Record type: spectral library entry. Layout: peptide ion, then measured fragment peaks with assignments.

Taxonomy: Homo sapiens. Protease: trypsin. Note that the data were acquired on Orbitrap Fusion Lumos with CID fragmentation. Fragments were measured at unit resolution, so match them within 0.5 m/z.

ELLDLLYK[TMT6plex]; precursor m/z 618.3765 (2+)
230.20 (7) 376.31 (90)(y1)
377.22 (6)(y1 isotope) 453.31 (7)(b4-H2O)
471.26 (10)(b4) 489.21 (6)
490.39 (8) 497.36 (6)(y6++)
505.33 (11) 538.33 (7)
539.34 (100)(y2) 540.23 (7)(y2 isotope)
557.72 (6) 566.36 (21)(b5-H2O)
583.42 (7) 584.36 (27)(b5)
587.60 (7) 590.23 (7)
591.35 (9) 594.34 (6)
596.85 (13) 597.91 (6)
600.31 (22) 601.66 (10)
603.06 (6) 605.55 (8)
606.47 (15) 607.51 (20)
609.41 (28)(prec-H2O++) 652.45 (45)(y3)
679.42 (16)(b6-H2O) 697.45 (51)(b6)
703.55 (7) 739.50 (8)
765.60 (9)(y4) 781.55 (5)
840.08 (7) 860.53 (29)(b7)
880.49 (11)(y5) 886.45 (7)
Confidence: 0.99